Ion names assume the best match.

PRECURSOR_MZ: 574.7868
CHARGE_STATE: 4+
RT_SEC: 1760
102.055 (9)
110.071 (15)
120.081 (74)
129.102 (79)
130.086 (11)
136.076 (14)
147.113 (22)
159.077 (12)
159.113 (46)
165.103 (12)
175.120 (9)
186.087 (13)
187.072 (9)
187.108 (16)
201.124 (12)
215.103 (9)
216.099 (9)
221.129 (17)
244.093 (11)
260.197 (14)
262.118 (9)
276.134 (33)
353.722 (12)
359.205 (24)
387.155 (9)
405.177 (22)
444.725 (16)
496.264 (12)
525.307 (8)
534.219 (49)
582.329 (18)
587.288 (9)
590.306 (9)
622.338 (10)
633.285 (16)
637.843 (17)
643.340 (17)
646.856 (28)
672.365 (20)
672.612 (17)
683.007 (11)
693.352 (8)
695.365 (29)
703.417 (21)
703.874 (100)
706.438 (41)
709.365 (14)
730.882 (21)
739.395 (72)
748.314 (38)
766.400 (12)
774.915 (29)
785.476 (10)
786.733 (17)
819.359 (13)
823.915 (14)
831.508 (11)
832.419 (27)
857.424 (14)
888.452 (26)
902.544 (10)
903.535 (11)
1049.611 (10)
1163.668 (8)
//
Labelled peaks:
147.11 y1 +K
260.20 y2 +I
703.42 y5 +WEK
831.51 y6 +K
902.54 y7 +A
1049.61 y8 +F
525.31 y8^2+
1163.67 y9 +N
582.33 y9^2+
646.86 y10^2+ +E
703.87 y11^2+ +N
739.40 y12^2+ +A
774.92 y13^2+ +A
832.42 y14^2+ +D
276.13 b2 +FQ
405.18 b3 +E
534.22 b4 +E
633.29 b5 +V
748.31 b6 +D
819.36 b7 +A
129.10 y1-18
130.09 y1-17
637.84 y10-18^2+
695.37 y11-17^2+
730.88 y12-17^2+
766.40 y13-17^2+
823.92 y14-17^2+
159.08 int(DA-28)
186.09 int(AN)
187.07 int(DA)
187.11 int(VD-28)
215.10 int(VD)
216.10 int(NE-28)
244.09 int(NE)
262.12 int(NF)
102.06 E immonium
120.08 F immonium
Suggested sequence: FQEEVDAANENFAKWEKIK
ID confidence: almost certain, 99%
Modifications: none
Chemical formula: C104H154N26O33
Calculated mass: 2295.1172 Da
Share of listed intensity explained: 68%
From protein: Long-chain-fatty-acid--CoA ligase (Celly_2547, F0RIM0)
Taxon: Cellulophaga lytica
Observed mass: 2295.118 Da

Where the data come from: Species listed for the study: Cellulophaga lytica and Pseudosulfitobacter pseudonitzschiae. Digested with trypsin. Precursors were fragmented using HCD; instrument: Orbitrap Exploris 480.